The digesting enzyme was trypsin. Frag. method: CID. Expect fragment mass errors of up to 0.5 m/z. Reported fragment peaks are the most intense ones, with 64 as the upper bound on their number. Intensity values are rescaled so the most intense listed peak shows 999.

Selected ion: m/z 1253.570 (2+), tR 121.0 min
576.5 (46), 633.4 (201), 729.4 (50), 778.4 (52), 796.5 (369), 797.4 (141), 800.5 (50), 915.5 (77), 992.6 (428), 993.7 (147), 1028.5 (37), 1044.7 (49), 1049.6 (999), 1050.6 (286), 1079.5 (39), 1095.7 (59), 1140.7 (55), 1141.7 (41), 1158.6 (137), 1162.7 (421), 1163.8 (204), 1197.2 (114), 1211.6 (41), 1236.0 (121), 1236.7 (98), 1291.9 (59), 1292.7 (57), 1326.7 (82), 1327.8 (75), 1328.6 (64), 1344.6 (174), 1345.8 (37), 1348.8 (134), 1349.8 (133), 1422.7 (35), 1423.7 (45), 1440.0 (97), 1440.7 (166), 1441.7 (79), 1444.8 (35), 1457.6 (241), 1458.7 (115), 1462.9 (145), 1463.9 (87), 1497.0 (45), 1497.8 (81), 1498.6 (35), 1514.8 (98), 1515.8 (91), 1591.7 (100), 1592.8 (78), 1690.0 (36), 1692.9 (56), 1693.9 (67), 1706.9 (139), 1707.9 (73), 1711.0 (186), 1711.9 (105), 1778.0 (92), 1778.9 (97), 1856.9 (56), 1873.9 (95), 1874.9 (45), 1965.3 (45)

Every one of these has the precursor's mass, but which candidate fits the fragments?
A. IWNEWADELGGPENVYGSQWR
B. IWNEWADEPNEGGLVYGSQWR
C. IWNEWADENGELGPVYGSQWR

C, peptide IWNEWADENGELGPVYGSQWR. How many b and y ions match? 18 for A, 17 for B and 23 for C.

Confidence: 99%
Assigned peaks: [(576.5, "y4"), (633.4, "y5"), (729.4, "b5"), (778.4, "y6-H2O"), (796.5, "y6"), (797.4, "y6 13C"), (800.5, "b6"), (915.5, "b7"), (992.6, "y8"), (993.7, "y8 13C"), (1044.7, "b8"), (1049.6, "y9"), (1050.6, "y9 13C"), (1140.7, "b9-H2O"), (1158.6, "b9"), (1162.7, "y10"), (1163.8, "y10 13C"), (1197.2, "y20^2"), (1326.7, "b11-H2O"), (1327.8, "b11-H2O 13C"), (1344.6, "b11"), (1345.8, "b11 13C"), (1348.8, "y12"), (1349.8, "y12 13C"), (1440.7, "b12-NH3"), (1441.7, "b12-NH3 13C"), (1444.8, "y13-H2O"), (1457.6, "b12"), (1458.7, "b12 13C"), (1462.9, "y13"), (1463.9, "y13 13C"), (1514.8, "b13"), (1515.8, "b13 13C"), (1591.7, "y14"), (1592.8, "y14 13C"), (1690.0, "y15-NH3"), (1692.9, "b15-H2O"), (1693.9, "b15-NH3"), (1706.9, "y15"), (1707.9, "y15 13C"), (1711.0, "b15"), (1711.9, "b15 13C"), (1778.0, "y16"), (1778.9, "y16 13C"), (1856.9, "b16-NH3"), (1873.9, "b16"), (1874.9, "b16 13C")]